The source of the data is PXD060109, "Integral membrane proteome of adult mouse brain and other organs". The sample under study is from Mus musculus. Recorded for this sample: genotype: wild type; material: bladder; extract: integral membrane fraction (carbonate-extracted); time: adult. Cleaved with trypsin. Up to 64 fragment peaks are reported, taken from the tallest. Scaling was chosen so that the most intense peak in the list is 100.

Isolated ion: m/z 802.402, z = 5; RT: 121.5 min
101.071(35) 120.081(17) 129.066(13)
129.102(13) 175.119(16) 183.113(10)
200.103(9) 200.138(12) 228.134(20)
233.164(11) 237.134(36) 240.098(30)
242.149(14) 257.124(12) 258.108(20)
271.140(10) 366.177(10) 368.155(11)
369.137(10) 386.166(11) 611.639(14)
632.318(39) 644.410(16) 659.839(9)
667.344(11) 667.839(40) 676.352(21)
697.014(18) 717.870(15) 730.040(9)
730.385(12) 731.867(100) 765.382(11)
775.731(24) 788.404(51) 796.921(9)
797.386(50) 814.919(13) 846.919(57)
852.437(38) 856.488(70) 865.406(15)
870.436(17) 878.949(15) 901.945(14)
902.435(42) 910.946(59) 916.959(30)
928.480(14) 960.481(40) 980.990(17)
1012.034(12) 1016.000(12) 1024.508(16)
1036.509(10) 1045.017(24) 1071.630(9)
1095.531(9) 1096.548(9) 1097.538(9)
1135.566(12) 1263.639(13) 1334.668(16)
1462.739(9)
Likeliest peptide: VHEEEIRELQAQLQEQQVQVEMDM[Oxidation]SKPDLTAALR
Confidence in the match: moderate
Other candidates: VHEEEIRELQAQLQEQQVQVEM[Oxidation]DMSKPDLTAALR [very low]
Protein match: Desmin (Des, P31001); Protein positions: 241-274; Observed mass: 4006.974 Da
Fragment matches, taking the likeliest candidate:
y1: 175.119
y6: 644.410
y8: 856.488
y12²⁺: 667.344
y14²⁺: 797.386
y15²⁺: 846.919
y16²⁺: 910.946
y17²⁺: 960.481
y18²⁺: 1024.508
b2: 237.134
b3: 366.177
b9: 1135.566
b10: 1263.639
b10²⁺: 632.318
b11: 1334.668
b11²⁺: 667.839
b12: 1462.739
b12²⁺: 731.867
b13²⁺: 788.404
b14²⁺: 852.437
b15²⁺: 916.959
b15³⁺: 611.639
b16²⁺: 980.990
b17²⁺: 1045.017
b17³⁺: 697.014
b18³⁺: 730.040
y14-CH4SO²⁺: 765.382
y15-CH4SO²⁺: 814.919
y16-CH4SO²⁺: 878.949
y16-H2O²⁺: 901.945
y16-NH3²⁺: 902.435
y17-CH4SO²⁺: 928.480
y18-NH3²⁺: 1016.000
b17-NH3²⁺: 1036.509
int(QA): 200.103
int(QV-CO): 200.138
int(QV): 228.134
int(QE-H2O): 240.098
int(LQ): 242.149
int(QQ): 257.124
int(QE): 258.108
int(QEQ-H2O): 368.155
int(QEQ): 386.166
immonium Q: 101.071